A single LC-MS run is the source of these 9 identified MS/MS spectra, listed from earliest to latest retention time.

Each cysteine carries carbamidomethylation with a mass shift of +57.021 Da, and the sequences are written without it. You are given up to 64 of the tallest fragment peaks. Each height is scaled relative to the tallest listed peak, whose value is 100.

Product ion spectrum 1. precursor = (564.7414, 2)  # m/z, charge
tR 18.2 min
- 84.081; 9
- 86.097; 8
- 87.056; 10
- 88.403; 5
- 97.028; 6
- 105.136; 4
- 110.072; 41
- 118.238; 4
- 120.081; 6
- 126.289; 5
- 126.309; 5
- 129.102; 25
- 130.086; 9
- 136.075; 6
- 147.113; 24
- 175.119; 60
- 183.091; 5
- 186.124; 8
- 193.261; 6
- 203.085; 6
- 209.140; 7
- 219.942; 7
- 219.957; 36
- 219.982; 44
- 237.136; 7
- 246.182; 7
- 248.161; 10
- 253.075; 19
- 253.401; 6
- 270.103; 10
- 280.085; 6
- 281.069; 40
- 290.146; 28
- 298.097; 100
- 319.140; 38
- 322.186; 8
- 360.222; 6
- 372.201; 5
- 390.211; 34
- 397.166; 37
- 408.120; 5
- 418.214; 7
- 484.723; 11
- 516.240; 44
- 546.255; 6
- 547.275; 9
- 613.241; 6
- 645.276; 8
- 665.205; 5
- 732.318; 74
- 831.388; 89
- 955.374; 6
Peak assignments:
- y1, 175.119
- y2, 290.146
- y4, 516.240
- y5, 645.276
- y6, 732.318
- y7, 831.388
- y8²⁺, 484.723
- b2, 298.097
- b3, 397.166
- b5, 613.241
- b2-H2O, 280.085
- a2, 270.103
- int(HV-CO), 209.140
- int(HV), 237.136
- H immonium, 110.072
Proposed peptides:
- CHVSEPEDR: 0.99
PTMs: only the fixed ones
From protein: Dehydrogenase/reductase 4 (Dhrs4, Q9VRJ4)
Taxon: Drosophila melanogaster

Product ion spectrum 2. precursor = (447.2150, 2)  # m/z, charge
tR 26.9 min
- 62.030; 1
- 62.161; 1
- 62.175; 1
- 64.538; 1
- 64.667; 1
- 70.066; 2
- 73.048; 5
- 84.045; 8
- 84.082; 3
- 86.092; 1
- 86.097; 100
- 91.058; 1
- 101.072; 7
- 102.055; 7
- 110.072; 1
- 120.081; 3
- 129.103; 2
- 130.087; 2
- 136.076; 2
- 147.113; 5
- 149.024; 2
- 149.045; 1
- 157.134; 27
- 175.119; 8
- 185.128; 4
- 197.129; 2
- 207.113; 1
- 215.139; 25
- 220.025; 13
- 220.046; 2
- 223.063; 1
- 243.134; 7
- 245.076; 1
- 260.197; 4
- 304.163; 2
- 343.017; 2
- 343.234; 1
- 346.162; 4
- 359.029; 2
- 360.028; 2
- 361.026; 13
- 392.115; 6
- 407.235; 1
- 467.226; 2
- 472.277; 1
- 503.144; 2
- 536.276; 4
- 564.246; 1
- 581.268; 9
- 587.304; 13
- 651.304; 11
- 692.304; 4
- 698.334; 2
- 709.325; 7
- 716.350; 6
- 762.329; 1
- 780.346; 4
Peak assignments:
- y1, 147.113
- y2, 260.197
- y3, 407.235
- y4, 536.276
- y5, 651.304
- y6, 780.346
- b2, 243.134
- y1-H2O, 129.103
- y1-NH3, 130.087
- y3-CH4SO, 343.234
- y4-CH4SO, 472.277
- y5-CH4SO, 587.304
- y6-CH4SO, 716.350
- y6-H2O, 762.329
- a2, 215.139
- int(ED), 245.076
- int(DEM[Oxidation]), 392.115
- E-H2O immonium, 84.045
- K-NH3 immonium, 84.082
- L/I immonium, 86.097
- E immonium, 102.055
Proposed peptides:
- LEDEM[Oxidation]IK: 0.90
PTMs: oxidation on M5

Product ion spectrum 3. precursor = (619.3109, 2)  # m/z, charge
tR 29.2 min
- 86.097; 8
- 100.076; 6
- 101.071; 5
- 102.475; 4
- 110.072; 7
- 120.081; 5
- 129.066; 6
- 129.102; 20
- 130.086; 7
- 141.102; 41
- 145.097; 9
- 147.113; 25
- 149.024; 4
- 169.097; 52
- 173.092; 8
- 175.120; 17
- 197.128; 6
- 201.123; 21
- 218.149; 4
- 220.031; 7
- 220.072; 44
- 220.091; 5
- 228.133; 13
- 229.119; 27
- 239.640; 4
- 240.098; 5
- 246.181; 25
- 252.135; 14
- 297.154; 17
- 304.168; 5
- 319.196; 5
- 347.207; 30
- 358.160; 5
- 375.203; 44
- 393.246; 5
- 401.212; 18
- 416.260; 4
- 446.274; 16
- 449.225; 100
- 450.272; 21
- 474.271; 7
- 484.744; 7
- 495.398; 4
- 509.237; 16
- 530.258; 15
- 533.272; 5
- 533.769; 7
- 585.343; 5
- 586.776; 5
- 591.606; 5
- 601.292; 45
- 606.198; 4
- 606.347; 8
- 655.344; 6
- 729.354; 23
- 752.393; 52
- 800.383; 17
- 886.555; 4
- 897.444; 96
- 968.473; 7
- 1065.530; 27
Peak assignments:
- y1, 175.120
- y3, 401.212
- y4, 530.258
- y5, 601.292
- y6, 729.354
- y7, 800.383
- y8, 897.444
- y8²⁺, 449.225
- y9, 968.473
- y9²⁺, 484.744
- y10, 1065.530
- y10²⁺, 533.272
- b2, 173.092
- b3-H2O, 252.135
- a2, 145.097
- int(PAQ), 297.154
- Q immonium, 101.071
- y10²⁺ 13C, 533.769
Proposed peptides:
- ATPAPAQAEPER: 0.99
PTMs: none

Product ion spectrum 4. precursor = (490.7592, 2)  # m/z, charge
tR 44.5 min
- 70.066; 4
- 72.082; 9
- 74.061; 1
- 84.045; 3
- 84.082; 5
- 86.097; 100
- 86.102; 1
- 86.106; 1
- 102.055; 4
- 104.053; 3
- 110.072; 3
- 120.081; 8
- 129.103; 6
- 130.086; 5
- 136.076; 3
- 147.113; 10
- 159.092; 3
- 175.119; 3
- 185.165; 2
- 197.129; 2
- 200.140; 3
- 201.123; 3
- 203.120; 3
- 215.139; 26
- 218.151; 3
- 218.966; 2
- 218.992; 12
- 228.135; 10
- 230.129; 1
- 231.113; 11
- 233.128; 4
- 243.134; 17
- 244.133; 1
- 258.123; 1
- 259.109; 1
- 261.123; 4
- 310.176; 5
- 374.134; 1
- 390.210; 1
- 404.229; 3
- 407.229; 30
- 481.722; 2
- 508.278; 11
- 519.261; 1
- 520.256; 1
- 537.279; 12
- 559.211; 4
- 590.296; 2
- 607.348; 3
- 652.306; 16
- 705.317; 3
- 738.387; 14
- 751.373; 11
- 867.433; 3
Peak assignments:
- y1, 147.113
- y2, 310.176
- y3, 407.229
- y4, 508.278
- y5, 607.348
- y6, 738.387
- y7, 867.433
- b2, 243.134
- y1-H2O, 129.103
- y1-NH3, 130.086
- a2, 215.139
- int(VT), 201.123
- int(PY-CO), 233.128
- int(PY), 261.123
- P immonium, 70.066
- V immonium, 72.082
- T immonium, 74.061
- E-H2O immonium, 84.045
- K-NH3 immonium, 84.082
- L/I immonium, 86.097
- E immonium, 102.055
- M immonium, 104.053
- Y immonium, 136.076
Proposed peptides:
- LEMVTPYK: 0.99
PTMs: none
From protein: Ubiquinone biosynthesis protein COQ9, mitochondrial (Coq9, Q8MKN0)
Taxon: Drosophila melanogaster

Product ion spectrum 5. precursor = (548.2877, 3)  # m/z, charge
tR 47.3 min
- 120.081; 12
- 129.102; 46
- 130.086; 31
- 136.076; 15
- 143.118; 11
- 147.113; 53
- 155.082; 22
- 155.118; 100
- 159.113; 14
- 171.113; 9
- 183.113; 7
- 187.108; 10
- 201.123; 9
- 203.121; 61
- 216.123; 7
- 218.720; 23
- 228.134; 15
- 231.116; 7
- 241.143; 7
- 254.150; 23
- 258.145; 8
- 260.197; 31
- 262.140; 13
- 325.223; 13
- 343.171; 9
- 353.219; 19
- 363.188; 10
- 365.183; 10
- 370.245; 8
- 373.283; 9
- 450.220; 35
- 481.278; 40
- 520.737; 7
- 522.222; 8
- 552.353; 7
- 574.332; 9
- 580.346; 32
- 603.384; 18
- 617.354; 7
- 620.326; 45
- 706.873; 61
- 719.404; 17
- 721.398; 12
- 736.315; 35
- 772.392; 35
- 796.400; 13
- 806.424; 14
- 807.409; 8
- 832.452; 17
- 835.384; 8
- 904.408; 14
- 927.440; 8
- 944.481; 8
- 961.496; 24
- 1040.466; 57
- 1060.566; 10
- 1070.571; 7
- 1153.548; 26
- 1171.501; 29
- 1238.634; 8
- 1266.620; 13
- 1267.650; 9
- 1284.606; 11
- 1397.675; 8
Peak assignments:
- y1, 147.113
- y2, 260.197
- y3, 373.283
- y5, 617.354
- y9, 1070.571
- y12²⁺, 706.873
- y13²⁺, 772.392
- b2, 231.116
- y1-H2O, 129.102
- y1-NH3, 130.086
- a2, 203.121
- int(GER), 343.171
Proposed peptides:
- VMGERPIQDEDILK: 0.99
PTMs: none
From protein: Fat-body protein 1 (Fbp1, Q04691)
Taxon: Drosophila melanogaster
Probably mixed in: KYDDVDVSVAVSTDK, 3+, precursor 547.60. Ions: y2 262.140, y3 363.188, y4 450.220, b4 522.222, y6 620.326, b6 736.315, y8 806.424, b7 835.384

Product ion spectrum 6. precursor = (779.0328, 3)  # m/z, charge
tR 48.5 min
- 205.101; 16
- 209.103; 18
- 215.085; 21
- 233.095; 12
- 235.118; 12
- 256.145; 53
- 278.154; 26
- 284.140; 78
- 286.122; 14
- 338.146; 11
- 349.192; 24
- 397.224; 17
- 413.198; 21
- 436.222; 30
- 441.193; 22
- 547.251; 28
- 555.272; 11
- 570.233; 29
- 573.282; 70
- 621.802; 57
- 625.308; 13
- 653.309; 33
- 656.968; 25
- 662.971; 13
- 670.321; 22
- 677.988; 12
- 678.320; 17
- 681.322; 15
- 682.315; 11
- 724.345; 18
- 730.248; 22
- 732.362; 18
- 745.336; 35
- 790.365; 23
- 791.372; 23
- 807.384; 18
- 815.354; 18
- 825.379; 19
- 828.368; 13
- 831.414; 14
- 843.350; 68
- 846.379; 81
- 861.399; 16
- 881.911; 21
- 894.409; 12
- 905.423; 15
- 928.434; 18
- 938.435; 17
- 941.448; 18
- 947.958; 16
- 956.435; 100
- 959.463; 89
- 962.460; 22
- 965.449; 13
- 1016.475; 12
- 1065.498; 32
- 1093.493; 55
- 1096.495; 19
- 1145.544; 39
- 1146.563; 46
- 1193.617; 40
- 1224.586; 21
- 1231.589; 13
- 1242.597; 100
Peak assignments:
- y2, 278.154
- y3, 349.192
- y4, 436.222
- y5, 573.282
- y7, 745.336
- y8, 846.379
- y9, 959.463
- y10, 1145.544
- y11, 1242.597
- y11²⁺, 621.802
- y16²⁺, 947.958
- y17²⁺, 1016.475
- y17³⁺, 677.988
- b2, 233.095
- b4, 441.193
- b5, 570.233
- b7, 843.350
- b8, 956.435
- b9, 1093.493
- b9²⁺, 547.251
- b15²⁺, 881.911
- y5-H2O, 555.272
- y8-H2O, 828.368
- y9-H2O, 941.448
- y11-H2O, 1224.586
- y12-H2O²⁺, 681.322
- b2-H2O, 215.085
- b3-H2O, 286.122
- a2, 205.101
- a4, 413.198
- a7, 815.354
- a8, 928.434
- a9, 1065.498
- int(AH), 209.103
- int(HP), 235.118
- int(PW-CO), 256.145
- int(PW), 284.140
- int(AHE), 338.146
- int(PWL), 397.224
- int(PWLTGD), 670.321
- y17³⁺ 13C, 678.320
Proposed peptides:
- MTAHECLLHPWLTGDHSAMK: 0.99
PTMs: only the fixed ones
From protein: Bent, isoform F (bt, D1YSG0)
Taxon: Drosophila melanogaster

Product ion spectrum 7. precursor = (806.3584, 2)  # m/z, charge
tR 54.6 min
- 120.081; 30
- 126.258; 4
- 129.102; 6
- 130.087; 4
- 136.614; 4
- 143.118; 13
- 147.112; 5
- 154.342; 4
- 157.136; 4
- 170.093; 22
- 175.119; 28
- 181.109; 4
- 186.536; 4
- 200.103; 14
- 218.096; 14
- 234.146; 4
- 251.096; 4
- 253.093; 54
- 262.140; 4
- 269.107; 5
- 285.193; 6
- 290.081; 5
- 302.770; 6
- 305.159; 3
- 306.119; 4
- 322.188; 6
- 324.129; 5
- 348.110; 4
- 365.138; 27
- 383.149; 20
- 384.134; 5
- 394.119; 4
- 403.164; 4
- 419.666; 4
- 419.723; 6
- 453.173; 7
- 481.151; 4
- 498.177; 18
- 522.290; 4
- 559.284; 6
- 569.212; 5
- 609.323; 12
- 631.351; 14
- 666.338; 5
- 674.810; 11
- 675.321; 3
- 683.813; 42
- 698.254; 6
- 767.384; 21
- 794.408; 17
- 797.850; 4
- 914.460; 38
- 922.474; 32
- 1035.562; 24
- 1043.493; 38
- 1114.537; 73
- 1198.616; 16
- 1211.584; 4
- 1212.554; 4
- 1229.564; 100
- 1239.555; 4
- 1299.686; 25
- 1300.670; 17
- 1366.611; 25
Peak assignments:
- y1, 175.119
- y2, 322.188
- y5, 666.338
- y6, 767.384
- y7, 914.460
- y8, 1043.493
- y9, 1114.537
- y10, 1229.564
- y11, 1366.611
- y11²⁺, 683.813
- b3, 383.149
- b4, 498.177
- b5, 569.212
- b6, 698.254
- y2-NH3, 305.159
- y10-NH3, 1212.554
- y11-H2O²⁺, 674.810
- b3-H2O, 365.138
- b4-NH3, 481.151
- a2, 218.096
- prec-NH3²⁺, 797.850
- int(HD), 253.093
- int(MH), 269.107
- int(HDA), 324.129
- int(MHD), 384.134
- int(HDAE), 453.173
- F immonium, 120.081
Proposed peptides:
- NMHDAEFTCALFR: 0.99
PTMs: only the fixed ones
Probably mixed in: AAGITYIQYSNIAAR, 2+, precursor 806.43. Ions: b3 200.103, y6 631.351, y7 794.408, y8 922.474, y9 1035.562, y10 1198.616

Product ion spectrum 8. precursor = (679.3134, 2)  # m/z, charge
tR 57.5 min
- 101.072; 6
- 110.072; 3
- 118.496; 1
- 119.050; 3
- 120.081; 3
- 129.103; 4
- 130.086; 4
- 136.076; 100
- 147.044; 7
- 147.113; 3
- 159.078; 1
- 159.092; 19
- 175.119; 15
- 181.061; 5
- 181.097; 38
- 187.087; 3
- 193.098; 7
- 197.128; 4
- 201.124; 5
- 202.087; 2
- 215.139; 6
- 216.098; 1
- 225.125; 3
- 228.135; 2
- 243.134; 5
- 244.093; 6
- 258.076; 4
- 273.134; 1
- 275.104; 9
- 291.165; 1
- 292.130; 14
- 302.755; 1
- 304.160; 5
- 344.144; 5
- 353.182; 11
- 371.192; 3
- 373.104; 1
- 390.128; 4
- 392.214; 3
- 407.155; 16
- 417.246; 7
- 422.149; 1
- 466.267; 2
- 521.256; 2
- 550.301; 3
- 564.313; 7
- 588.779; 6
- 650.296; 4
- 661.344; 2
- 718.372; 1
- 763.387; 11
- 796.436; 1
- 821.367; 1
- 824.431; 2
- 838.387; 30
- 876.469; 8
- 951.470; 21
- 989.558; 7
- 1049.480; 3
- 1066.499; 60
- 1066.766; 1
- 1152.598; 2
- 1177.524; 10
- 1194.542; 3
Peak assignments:
- y1, 175.119
- y2, 304.160
- y3, 417.246
- y4, 564.313
- y6, 838.387
- y7, 951.470
- y8, 1066.499
- b2, 292.130
- b3, 407.155
- y6-NH3, 821.367
- y8-NH3, 1049.480
- y9-NH3, 1177.524
- y9-H2O²⁺, 588.779
- b2-NH3, 275.104
- b3-NH3, 390.128
- int(LE-CO), 215.139
- int(QD-CO), 216.098
- int(LE-H2O), 225.125
- int(LE), 243.134
- int(QD), 244.093
- int(CNF), 422.149
- Q immonium, 101.072
- F immonium, 120.081
- Y immonium, 136.076
Proposed peptides:
- YQDLCNFLER: 0.99
PTMs: only the fixed ones
From protein: GH17623p (CG3364, Q7K332)
Taxon: Drosophila melanogaster

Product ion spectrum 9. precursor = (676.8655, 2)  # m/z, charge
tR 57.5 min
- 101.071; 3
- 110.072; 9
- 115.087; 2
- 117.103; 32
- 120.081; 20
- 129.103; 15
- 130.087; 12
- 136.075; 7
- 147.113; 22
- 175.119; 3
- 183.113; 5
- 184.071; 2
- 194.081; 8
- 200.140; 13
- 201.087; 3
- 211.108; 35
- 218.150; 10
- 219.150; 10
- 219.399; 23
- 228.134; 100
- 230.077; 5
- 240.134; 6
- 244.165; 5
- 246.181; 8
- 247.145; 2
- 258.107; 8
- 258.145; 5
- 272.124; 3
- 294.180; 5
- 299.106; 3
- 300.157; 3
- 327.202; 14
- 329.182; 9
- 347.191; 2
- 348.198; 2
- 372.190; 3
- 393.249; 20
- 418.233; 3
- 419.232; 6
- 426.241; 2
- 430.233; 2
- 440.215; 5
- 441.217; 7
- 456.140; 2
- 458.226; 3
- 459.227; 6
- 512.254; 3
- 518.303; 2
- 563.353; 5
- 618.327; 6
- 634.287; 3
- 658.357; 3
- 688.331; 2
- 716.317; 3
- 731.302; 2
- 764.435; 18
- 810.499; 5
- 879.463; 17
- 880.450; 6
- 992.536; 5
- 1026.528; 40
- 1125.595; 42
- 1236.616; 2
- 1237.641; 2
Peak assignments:
- y1, 147.113
- y2, 246.181
- y3, 393.249
- y5, 563.353
- y7, 764.435
- y8, 879.463
- y9, 1026.528
- y10, 1125.595
- b2, 228.134
- b3, 327.202
- y1-H2O, 129.103
- y1-NH3, 130.087
- y11-NH3, 1236.616
- y11-H2O²⁺, 618.327
- b2-NH3, 211.108
- a2, 200.140
- int(VF-CO), 219.150
- int(VF), 247.145
- int(SNGI), 372.190
- Q immonium, 101.071
- F immonium, 120.081
Proposed peptides:
- VQVFDSNGIFVK: 0.99
PTMs: none
From protein: Thin, isoform C (tn, B7YZK8)
Taxon: Drosophila melanogaster

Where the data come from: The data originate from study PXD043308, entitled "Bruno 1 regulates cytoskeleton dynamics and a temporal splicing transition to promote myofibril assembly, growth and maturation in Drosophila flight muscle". Organism: Drosophila melanogaster. The study examines how the CELF family RNA-binding protein Bruno 1 (Bru1) controls myofibril assembly, growth and maturation and a developmental splicing transition in Drosophila indirect flight muscle. Whole-proteome label-free mass spectrometry compared control (w1118) and bru1 mutant (bru1M2) flight muscle at 72 h after puparium formation and in 1-day adults, with 4 biological replicates per genotype, alongside mRNA-Seq. Experimental condition: material: flight muscle. Enzyme used for proteolysis: trypsin. Instrument and fragmentation method: Q Exactive HF, HCD.